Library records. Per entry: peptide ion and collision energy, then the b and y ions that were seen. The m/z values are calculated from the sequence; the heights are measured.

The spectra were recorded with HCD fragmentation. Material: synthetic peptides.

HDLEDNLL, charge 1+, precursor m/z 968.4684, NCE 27
253.09 <40%> "b2"
366.18 <28%> "b3"
495.22 <37%> "b4"
603.30 <1%> "y5"
610.25 <52%> "b5"
716.38 <5%> "y6"
724.29 <58%> "b6"
837.37 <100%> "b7"

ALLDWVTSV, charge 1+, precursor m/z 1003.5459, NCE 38
118.09 <3%> "y1"
185.13 <100%> "b2"
205.12 <12%> "y2"
306.17 <6%> "y3"
413.24 <51%> "b4"
599.32 <19%> "b5"
698.39 <4%> "b6"

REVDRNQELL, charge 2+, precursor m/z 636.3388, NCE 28
132.10 <7%> "y1"
245.19 <11%> "y2"
286.15 <8%> "b2"
328.68 <6%> "b5++"
385.22 <6%> "b3"
385.70 <17%> "b6++"
449.73 <10%> "b7++"
500.25 <100%> "b4"
514.25 <85%> "b8++"
570.79 <56%> "b9++"
656.35 <4%> "b5"
772.43 <72%> "y6"
887.46 <7%> "y7"
986.53 <16%> "y8"
1115.57 <20%> "y9"

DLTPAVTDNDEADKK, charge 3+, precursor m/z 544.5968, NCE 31
138.11 <1%> "y2++"
147.11 <7%> "y1"
229.12 <59%> "b2"
275.21 <22%> "y2"
295.66 <1%> "y5++"
330.17 <19%> "b3"
353.17 <1%> "y6++"
390.23 <4%> "y3"
410.20 <4%> "y7++"
461.27 <10%> "y4"
467.71 <1%> "y8++"
518.23 <10%> "y9++"
567.77 <14%> "y10++"
590.31 <10%> "y5"
603.29 <15%> "y11++"
651.81 <100%> "y12++"
702.34 <32%> "y13++"
705.34 <5%> "y6"
819.38 <11%> "y7"
934.41 <12%> "y8"
1035.46 <37%> "y9"
1134.53 <18%> "y10"
1205.56 <10%> "y11"
1302.62 <1%> "y12"

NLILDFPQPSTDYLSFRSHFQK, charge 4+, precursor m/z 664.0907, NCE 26
147.11 <1%> "y1"
228.13 <14%> "b2"
275.17 <1%> "y2"
341.22 <10%> "b3"
454.30 <1%> "b4"
569.33 <4%> "b5"
571.62 <20%> "y14+++"
646.65 <16%> "y16+++"
656.84 <3%> "y10++"
695.68 <5%> "y17+++"
716.40 <11%> "b6"
764.88 <5%> "y12++"
771.71 <1%> "y19+++"
808.40 <5%> "y13++"
809.41 <6%> "y20+++"
856.92 <100%> "y14++"
920.95 <5%> "y15++"
941.51 <1%> "b8"
969.48 <19%> "y16++"
1036.53 <1%> "y8"
1043.01 <3%> "y17++"
1100.53 <6%> "y18++"

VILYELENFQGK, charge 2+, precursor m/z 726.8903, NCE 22
147.11 <3%> "y1"
204.13 <31%> "y2"
213.16 <100%> "b2"
326.24 <55%> "b3"
332.19 <11%> "y3"
479.26 <11%> "y4"
482.74 <1%> "y8++"
489.31 <14%> "b4"
564.27 <7%> "y9++"
593.30 <23%> "y5"
618.35 <22%> "b5"
620.81 <54%> "y10++"
677.36 <6%> "y11++"
722.35 <37%> "y6"
731.43 <13%> "b6"
835.43 <43%> "y7"
860.48 <8%> "b7"
964.47 <54%> "y8"
974.52 <4%> "b8"
1121.59 <7%> "b9"
1127.54 <70%> "y9"
1240.62 <71%> "y10"
1249.65 <7%> "b10"
1306.67 <2%> "b11"
1353.70 <1%> "y11"

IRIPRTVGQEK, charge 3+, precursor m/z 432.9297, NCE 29
147.11 <31%> "y1"
270.19 <4%> "b2"
276.16 <4%> "y2"
318.72 <8%> "b5++"
369.24 <2%> "b6++"
383.28 <3%> "b3"
418.78 <7%> "b7++"
447.29 <23%> "b8++"
457.76 <6%> "y8++"
461.24 <8%> "y4"
511.32 <73%> "b9++"
514.30 <12%> "y9++"
560.30 <4%> "y5"
575.84 <100%> "b10++"
661.35 <6%> "y6"

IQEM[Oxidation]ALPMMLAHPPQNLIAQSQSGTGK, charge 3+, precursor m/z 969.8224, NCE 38
147.11 <19%> "y1"
204.13 <33%> "y2"
225.12 <40%> "y5++"
242.15 <100%> "b2"
305.18 <20%> "y3"
362.20 <34%> "y4"
371.19 <64%> "b3"
449.24 <58%> "y5"
577.29 <20%> "y6"
589.27 <7%> "b5"
664.33 <40%> "y7"
763.40 <35%> "y15++"
792.38 <17%> "y8"
863.42 <52%> "y9"
976.51 <22%> "y10"
1089.59 <7%> "y11"
1103.56 <8%> "y21++"
1203.63 <12%> "y12"
1428.74 <17%> "y14"
1525.80 <85%> "y15"

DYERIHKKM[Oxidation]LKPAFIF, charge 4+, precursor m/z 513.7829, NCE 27
166.09 <84%> "y1"
279.10 <1%> "b2"
279.17 <5%> "y2"
407.70 <1%> "b6++"
444.24 <4%> "b10+++"
471.74 <3%> "b7++"
542.96 <5%> "b13+++"
591.99 <100%> "b14+++"
629.68 <73%> "b15+++"
665.85 <3%> "b10++"
729.90 <4%> "b11++"
813.94 <4%> "b13++"
887.48 <9%> "b14++"